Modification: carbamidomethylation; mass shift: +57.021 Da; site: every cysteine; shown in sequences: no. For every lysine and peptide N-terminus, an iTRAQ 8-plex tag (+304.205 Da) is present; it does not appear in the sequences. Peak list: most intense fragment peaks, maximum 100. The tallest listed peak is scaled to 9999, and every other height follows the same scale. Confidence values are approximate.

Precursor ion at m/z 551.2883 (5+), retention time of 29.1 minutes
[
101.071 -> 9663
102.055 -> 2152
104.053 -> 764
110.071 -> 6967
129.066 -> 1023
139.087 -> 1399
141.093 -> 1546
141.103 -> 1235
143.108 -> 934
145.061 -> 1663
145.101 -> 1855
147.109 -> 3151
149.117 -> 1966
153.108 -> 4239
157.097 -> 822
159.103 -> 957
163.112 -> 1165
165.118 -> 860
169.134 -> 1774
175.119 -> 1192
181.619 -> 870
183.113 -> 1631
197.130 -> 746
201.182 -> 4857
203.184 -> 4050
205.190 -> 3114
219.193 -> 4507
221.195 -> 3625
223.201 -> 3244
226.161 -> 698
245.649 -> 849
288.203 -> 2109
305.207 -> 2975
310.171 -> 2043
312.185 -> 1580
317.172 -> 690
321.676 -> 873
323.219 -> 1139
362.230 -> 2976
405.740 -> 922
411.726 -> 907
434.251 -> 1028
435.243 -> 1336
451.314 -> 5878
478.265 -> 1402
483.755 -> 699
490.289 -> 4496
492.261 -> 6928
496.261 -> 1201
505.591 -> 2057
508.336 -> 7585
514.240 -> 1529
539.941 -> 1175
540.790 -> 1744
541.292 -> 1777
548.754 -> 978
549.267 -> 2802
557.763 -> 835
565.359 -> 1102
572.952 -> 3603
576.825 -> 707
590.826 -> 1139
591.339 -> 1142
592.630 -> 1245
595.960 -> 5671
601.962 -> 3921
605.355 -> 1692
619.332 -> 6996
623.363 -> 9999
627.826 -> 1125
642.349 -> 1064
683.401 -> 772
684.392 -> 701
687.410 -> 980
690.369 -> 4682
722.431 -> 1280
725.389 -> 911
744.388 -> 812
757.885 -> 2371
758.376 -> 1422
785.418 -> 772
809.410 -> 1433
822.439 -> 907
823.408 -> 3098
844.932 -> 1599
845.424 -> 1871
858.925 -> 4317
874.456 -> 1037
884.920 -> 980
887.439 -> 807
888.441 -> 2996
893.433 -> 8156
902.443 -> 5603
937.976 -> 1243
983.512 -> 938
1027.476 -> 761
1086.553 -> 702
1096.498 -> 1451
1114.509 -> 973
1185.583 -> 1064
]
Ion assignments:
| m/z | ion |
|---|---|
| 451.314 | y1 +K |
| 226.161 | y1++ |
| 508.336 | y2 +G |
| 623.363 | y3 +N[Deamidated] |
| 312.185 | y3++ |
| 722.431 | y4 +V |
| 983.512 | y15++ |
| 362.230 | b1 +G |
| 490.289 | b2 +Q |
| 619.332 | b3 +E |
| 690.369 | b4 +A |
| 874.456 | b6 +PS |
| 627.826 | b9++ +HSR |
| 757.885 | b11++ +PY |
| 505.591 | b11+++ |
| 823.408 | b12++ +M |
| 549.267 | b12+++ |
| 858.925 | b13++ +A |
| 572.952 | b13+++ |
| 902.443 | b14++ +S |
| 601.962 | b14+++ |
| 605.355 | y3-H2O |
| 893.433 | b14-H2O++ |
| 591.339 | a3 |
| 101.071 | Imm-Q |
| 102.055 | Imm-E |
| 104.053 | Imm-M |
| 110.071 | Imm-H |
Best candidate: GQEAPSHSRPYMASVQVN[Deamidated]GK
Certainty: high, 99%
Also possible: nothing close
Mods: deamidation on N18; Monoisotopic mass: 2751.4224 Da; Matched intensity: 47%; Bonds covered: 15 of 19; Protein's organism: Capra hircus; Observed mass: 2751.405 Da

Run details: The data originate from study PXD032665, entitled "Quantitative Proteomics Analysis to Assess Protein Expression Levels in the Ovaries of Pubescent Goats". Species of origin: Capra hircus. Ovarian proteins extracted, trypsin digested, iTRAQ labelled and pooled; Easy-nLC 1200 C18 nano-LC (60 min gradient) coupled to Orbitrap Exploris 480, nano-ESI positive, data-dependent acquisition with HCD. Conditions of this sample: strain: Anhui white goat; material: ovary; itraq mix: prepubertal and pubertal ovaries. Proteolysis: trypsin.